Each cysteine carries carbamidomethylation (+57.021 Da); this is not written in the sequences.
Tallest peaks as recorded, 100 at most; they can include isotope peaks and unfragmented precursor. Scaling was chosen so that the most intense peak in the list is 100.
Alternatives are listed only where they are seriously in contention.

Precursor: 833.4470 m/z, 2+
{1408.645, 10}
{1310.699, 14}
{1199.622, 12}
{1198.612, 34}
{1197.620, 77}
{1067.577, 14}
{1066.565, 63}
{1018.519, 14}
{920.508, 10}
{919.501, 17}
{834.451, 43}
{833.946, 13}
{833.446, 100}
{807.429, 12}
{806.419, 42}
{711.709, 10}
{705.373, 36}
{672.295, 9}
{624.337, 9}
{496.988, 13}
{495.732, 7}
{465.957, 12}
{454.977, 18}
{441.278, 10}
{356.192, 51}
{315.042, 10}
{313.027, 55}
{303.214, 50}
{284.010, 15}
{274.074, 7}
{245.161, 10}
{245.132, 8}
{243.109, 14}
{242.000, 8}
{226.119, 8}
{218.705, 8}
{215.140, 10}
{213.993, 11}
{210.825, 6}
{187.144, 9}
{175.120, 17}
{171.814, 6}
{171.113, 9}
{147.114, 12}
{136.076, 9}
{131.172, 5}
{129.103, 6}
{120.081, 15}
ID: IGGQIMFLTGMVDKR (high)
PTMs: none
Elemental formula: C73H124N20O20S2
Matched intensity: 61%
Backbone bonds with an ion: 9 of 14
From protein: Eukaryotic peptide chain release factor GTP-binding subunit ERF3B (GSPT2, Q8IYD1)
Protein positions: 219-233
Species: Homo sapiens
Stretches of unproven order: I1-G2, G3-Q4, G10-D13
What each peak is:
ion	m/z
imm(F)	120.08
b2+	171.11
y1+	175.12
LT-CO internal	187.14
LT internal	215.14
GGQ internal	243.11
IM internal	245.13
y2+	303.21
b4+	356.19
y6+	705.37
y7+	806.42
y7+ iso1	807.43
p++	833.45
p++ iso1	833.95
y8+	919.50
y8+ iso1	920.51
y9+	1066.57
y9+ iso1	1067.58
y10+	1197.62
y11+	1310.70

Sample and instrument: The sample was prepared from Homo sapiens. Peptides were fragmented with HCD.